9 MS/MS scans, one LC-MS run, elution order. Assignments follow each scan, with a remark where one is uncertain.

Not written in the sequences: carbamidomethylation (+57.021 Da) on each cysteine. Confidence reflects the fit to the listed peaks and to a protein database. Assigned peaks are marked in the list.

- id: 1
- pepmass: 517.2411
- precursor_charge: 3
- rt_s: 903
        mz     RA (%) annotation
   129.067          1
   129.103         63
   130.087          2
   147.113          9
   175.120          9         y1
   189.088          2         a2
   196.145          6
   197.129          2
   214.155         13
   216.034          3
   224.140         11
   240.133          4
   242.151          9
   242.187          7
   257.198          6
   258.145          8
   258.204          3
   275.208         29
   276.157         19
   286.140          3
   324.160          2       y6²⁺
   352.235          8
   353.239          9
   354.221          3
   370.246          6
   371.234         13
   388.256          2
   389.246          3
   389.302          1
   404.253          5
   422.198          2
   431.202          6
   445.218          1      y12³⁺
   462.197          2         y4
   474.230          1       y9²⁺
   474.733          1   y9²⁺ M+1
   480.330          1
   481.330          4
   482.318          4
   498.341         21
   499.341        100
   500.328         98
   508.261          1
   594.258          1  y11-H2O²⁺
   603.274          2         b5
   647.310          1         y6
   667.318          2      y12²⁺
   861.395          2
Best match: SEKEEKGDGKDGDR (very likely, 90%)
Intensity explained: 5%

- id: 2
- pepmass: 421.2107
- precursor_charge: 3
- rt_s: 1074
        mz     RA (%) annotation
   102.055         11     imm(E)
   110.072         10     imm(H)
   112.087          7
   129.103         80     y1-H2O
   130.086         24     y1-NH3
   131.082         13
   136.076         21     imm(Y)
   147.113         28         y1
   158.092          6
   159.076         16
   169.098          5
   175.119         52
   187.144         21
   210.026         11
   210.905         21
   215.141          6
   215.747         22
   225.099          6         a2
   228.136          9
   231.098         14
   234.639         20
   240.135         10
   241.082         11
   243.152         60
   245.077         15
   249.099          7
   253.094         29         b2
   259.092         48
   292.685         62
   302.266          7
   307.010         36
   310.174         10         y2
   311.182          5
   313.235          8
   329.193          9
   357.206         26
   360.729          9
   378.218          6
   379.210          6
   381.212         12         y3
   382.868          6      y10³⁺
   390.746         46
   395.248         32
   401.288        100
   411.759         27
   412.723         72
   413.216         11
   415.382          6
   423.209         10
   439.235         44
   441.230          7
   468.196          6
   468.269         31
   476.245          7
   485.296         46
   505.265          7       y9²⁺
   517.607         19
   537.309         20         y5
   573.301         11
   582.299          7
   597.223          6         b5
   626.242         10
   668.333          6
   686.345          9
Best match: DHTNEKGVAYK (very likely, 90%)
Intensity explained: 20%

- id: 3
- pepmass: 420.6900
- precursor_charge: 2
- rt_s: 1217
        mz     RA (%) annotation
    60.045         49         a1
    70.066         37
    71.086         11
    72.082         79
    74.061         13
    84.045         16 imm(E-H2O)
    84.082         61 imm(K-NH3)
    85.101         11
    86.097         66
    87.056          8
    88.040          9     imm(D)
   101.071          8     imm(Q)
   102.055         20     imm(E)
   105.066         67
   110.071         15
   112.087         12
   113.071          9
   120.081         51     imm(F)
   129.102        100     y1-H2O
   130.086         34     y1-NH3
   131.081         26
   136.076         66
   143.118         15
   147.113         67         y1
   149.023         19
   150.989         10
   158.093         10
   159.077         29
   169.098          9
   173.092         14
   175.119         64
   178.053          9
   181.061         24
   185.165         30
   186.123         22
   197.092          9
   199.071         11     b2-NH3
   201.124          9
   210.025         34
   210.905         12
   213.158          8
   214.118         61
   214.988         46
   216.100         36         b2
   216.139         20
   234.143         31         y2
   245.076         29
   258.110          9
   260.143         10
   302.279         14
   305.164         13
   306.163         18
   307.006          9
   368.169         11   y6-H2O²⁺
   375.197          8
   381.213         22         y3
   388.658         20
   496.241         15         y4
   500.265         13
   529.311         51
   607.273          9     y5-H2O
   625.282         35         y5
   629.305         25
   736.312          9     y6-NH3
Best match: SQEDFSK (near certain, 99%)
Intensity explained: 35%

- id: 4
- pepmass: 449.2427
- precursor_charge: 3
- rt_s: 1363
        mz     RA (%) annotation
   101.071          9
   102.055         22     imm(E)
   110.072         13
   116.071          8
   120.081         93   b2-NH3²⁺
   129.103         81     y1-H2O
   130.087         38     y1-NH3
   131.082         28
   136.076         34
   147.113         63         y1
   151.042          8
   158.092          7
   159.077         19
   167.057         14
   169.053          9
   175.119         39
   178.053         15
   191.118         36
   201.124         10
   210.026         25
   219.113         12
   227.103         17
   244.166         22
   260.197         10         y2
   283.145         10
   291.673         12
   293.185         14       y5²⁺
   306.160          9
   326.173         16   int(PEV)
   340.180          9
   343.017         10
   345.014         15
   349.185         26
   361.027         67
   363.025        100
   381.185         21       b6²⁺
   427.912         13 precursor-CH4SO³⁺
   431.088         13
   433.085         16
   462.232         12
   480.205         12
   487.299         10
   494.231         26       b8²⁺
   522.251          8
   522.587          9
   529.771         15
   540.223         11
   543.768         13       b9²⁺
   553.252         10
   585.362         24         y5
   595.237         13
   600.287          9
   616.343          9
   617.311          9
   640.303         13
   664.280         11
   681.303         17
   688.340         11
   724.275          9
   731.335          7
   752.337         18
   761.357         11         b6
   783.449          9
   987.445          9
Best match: VRKDM(ox)DPEVLK (very likely, 90%)
Intensity explained: 34%

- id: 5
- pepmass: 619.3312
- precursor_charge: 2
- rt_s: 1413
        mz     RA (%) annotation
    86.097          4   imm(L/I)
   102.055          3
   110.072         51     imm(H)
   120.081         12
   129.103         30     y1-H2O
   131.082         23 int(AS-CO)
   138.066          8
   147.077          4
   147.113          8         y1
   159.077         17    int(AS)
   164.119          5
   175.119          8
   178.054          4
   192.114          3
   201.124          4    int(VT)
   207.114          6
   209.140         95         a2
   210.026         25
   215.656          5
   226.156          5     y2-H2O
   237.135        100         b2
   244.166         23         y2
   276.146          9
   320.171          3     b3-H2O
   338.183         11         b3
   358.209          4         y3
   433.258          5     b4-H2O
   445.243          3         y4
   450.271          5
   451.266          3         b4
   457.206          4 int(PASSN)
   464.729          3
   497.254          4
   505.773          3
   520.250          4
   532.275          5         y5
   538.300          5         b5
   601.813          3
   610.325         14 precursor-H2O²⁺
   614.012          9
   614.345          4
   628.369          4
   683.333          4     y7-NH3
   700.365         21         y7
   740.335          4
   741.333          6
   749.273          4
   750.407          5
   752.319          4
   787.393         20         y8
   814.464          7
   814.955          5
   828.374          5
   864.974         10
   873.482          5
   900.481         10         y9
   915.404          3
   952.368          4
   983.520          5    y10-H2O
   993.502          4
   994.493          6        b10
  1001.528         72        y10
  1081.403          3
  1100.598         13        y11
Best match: HVTISPASSNPK (near certain, 99%)
Intensity explained: 74%

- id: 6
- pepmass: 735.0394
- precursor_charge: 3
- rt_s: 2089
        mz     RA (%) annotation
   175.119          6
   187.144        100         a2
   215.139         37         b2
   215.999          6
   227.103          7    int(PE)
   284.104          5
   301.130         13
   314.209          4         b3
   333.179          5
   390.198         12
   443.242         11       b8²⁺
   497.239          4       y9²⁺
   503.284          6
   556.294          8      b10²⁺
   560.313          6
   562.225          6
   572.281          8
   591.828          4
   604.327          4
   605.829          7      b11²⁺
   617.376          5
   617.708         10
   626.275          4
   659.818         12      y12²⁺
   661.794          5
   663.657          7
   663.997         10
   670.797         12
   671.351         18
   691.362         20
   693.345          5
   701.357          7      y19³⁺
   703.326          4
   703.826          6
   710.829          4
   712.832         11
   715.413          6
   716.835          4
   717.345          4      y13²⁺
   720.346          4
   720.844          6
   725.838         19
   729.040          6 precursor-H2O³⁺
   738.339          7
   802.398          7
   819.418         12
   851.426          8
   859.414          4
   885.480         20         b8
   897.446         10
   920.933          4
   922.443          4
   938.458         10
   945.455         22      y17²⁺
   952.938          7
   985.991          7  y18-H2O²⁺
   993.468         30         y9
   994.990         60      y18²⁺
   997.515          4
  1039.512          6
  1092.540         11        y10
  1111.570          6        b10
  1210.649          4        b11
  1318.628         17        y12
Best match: TIVGDRKDPEVCQSTLGGEK(me) (very likely, 85%)
Intensity explained: 54%

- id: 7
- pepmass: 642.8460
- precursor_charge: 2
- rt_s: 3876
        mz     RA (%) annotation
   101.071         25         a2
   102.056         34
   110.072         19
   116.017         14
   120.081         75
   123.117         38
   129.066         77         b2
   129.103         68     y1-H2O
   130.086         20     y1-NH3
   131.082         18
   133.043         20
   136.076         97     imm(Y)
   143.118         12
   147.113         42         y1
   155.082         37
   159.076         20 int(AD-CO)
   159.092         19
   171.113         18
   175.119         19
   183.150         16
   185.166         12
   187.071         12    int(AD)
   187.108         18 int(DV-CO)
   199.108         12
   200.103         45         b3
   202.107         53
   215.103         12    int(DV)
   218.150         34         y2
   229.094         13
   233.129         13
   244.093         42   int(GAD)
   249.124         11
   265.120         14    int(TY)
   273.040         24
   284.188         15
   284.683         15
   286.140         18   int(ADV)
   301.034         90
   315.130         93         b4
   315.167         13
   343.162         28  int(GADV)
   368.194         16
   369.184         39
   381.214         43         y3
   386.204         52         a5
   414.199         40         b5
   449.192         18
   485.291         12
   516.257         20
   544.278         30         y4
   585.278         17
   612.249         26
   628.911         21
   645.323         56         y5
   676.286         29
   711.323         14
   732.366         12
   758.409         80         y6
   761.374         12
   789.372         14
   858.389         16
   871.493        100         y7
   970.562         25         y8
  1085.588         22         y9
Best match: AGADVILTYYAK (near certain, 99%)
Intensity explained: 56%

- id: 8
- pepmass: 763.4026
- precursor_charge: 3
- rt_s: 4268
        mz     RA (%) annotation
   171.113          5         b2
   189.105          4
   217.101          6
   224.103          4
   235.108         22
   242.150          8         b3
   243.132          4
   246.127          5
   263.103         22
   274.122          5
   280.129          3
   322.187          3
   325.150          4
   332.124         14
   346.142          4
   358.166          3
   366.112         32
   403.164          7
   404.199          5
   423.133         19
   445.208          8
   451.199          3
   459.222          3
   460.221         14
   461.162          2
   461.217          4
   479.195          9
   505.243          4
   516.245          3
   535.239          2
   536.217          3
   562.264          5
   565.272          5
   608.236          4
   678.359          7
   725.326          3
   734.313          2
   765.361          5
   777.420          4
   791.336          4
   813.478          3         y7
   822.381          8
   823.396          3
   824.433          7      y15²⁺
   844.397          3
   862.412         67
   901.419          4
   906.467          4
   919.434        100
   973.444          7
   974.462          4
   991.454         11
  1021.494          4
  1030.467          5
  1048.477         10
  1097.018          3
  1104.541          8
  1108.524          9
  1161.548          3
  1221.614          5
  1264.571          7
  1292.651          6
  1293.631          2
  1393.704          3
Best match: VAAVWNPVTAAEEHPVEVLEK (toss-up, 60%)

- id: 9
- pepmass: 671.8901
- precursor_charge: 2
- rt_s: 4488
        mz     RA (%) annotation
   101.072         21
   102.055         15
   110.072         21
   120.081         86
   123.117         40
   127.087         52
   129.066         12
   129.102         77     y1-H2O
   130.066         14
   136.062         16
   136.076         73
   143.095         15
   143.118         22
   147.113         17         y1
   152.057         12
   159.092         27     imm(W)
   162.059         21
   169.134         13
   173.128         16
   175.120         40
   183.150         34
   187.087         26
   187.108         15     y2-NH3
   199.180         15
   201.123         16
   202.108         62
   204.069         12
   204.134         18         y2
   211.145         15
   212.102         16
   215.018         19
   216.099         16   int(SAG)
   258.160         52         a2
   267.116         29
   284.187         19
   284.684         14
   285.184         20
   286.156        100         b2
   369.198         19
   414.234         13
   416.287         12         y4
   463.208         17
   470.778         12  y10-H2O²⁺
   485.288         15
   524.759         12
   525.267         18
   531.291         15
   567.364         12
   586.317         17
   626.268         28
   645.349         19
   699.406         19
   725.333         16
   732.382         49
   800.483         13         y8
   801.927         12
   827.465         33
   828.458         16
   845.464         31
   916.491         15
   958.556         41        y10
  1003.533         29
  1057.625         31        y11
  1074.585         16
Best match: VWVSAGDIVLVGK (near certain, 99%)
Intensity explained: 26%

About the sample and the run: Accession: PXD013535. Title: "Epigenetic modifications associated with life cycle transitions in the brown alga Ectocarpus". Source organism: Ectocarpus siliculosus. Sample details: strain: Ec32; material: histones from isolated nuclei; extract: acid-extracted histones, SDS-PAGE gel band, protease digest. Cleavage enzyme: trypsin. Acquisition details: instrument Q Exactive HF-X, fragmentation HCD.